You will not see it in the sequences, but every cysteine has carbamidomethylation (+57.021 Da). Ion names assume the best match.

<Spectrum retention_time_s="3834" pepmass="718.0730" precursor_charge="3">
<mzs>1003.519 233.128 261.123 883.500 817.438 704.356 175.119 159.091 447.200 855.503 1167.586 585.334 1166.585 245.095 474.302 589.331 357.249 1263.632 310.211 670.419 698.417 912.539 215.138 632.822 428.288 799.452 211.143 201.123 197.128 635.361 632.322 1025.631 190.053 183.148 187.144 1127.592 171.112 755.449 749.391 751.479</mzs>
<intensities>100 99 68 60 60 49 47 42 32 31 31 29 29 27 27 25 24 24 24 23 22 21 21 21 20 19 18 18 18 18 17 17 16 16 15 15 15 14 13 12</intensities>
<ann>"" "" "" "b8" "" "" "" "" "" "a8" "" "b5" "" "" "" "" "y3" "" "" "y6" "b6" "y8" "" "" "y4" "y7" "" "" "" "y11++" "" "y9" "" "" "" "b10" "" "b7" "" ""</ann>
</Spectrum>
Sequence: SRDLLIGQPM[+15.9949]LLELEAPIK
Chance of being right: 99%
Mods: oxidation on M10
Taxon: Phaeodactylum tricornutum
Another precursor seems to contribute: AVPYWIDDVSLR, charge 2, m/z 717.37; its peaks: b2 = 171.112, y1 = 175.119, y4 = 474.302, y5 = 589.331, y6 = 704.356, y7 = 817.438, y8 = 1003.519, y9 = 1166.585, y10 = 1263.632

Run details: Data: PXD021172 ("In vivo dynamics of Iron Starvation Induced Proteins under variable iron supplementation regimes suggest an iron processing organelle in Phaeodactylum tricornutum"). In terms of species, the sample is from Phaeodactylum tricornutum. Experimental condition: material: cells. The proteins underwent trypsin digestion. MS instrument: Q Exactive Plus.